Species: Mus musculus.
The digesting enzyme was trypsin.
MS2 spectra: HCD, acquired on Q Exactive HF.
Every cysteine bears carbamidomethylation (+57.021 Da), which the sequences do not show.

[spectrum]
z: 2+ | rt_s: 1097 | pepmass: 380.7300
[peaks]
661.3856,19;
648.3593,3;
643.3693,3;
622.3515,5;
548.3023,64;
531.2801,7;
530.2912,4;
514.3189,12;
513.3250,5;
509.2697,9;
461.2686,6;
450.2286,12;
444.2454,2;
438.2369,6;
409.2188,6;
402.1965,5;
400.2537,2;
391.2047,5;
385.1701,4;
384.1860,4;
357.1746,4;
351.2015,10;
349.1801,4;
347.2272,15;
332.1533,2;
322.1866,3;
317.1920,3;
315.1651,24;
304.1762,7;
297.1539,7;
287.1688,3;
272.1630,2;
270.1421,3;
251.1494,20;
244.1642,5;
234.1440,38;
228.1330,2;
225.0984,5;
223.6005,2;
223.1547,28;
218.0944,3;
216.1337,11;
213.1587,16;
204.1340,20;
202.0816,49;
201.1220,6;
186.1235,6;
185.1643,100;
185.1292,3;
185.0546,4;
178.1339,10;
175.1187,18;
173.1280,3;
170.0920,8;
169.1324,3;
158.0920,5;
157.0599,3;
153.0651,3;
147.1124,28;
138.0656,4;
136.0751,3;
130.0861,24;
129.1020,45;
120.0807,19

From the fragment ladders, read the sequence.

In neutral form, the 2+ precursor at m/z 380.7300 has a mass of 759.445 Da.

Start at 19.018 (water plus a proton) and follow the y series from the C-terminus:
y1 147.1124: +128.0946 = K
y2 234.1440: +87.0316 = S
y3 347.2272: +113.0832 = L/I
y4 461.2686: +114.0414 = N
y5 548.3023: +87.0337 = S
y6 661.3856: +113.0833 = L/I
From the last y ion up to MH+: 99.07 = V

Result: VISNLSK, 759.449 Da (calculated). The steps do not tell L from I, so the letters chosen there are not shown by the ladders.

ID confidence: firm
Matched peaks: 147.1124 = y1; 234.1440 = y2; 347.2272 = y3; 461.2686 = y4; 548.3023 = y5; 661.3856 = y6; 213.1587 = b2; 129.1020 = y1-18; 130.0861 = y1-17; 216.1337 = y2-18; 444.2454 = y4-17; 530.2912 = y5-18; 531.2801 = y5-17; 643.3693 = y6-18; 185.1643 = a2; 173.1280 = internal-IS-28; 201.1220 = internal-IS; 202.0816 = internal-SN; 228.1330 = internal-NL; 297.1539 = internal-ISN-18; 315.1651 = internal-ISN; 402.1965 = internal-SNLS